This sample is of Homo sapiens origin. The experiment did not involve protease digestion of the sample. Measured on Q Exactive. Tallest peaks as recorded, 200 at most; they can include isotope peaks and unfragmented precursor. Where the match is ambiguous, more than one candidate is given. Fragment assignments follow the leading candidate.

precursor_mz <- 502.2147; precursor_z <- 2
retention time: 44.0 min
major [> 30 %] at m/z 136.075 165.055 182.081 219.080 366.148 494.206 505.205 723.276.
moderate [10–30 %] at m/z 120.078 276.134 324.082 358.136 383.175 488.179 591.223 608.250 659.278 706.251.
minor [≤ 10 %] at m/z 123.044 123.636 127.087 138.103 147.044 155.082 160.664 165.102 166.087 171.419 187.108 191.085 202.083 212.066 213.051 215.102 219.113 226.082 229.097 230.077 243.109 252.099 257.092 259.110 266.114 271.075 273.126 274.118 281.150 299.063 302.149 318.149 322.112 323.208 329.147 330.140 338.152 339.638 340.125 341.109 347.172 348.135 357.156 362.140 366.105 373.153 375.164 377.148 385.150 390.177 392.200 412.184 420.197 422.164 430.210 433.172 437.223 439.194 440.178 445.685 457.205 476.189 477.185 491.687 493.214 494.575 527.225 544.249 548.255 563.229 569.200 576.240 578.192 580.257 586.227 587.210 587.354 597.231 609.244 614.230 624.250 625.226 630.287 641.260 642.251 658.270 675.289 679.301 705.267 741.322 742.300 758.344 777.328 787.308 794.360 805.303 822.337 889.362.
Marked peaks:
immonium Y 136.075
b2-64 155.082
y1 182.081
internal-DV-28 187.108
a2 191.085
internal-ND-28 202.083
internal-DV 215.102
b2 219.080
internal-AF 219.113
internal-ND 230.077
internal-QN 243.109
internal-FQ 276.134
y2 281.150
b3-64 302.149
internal-NDV 329.147
a3 338.152
internal-AFQ 347.172
b3-18 348.135
internal-QND 358.136
b3 366.148
internal-FQN 390.177
b4-64 430.210
internal-QNDV 457.205
b4-17 477.185
b4 494.206
internal-FQND 505.205
b5-64 544.249
a5 580.257
b5-17 591.223
b5 608.250
b6-64 659.278
b6-18 705.267
b6-17 706.251
b6 723.276
b7-64 758.344
b7 822.337
Peptide call: M(+15.99)AFQNDVY
Confidence in the match: very strong, 99%
Alternatives: none in contention
Modified residues: oxidation on M1; Calculated monoisotopic mass: 1002.4117 Da; Precursor mass error: +3.2 ppm; Matched intensity: 64%; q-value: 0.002; Protein: Stearoyl-CoA desaturase (SCD, O00767); Organism: Homo sapiens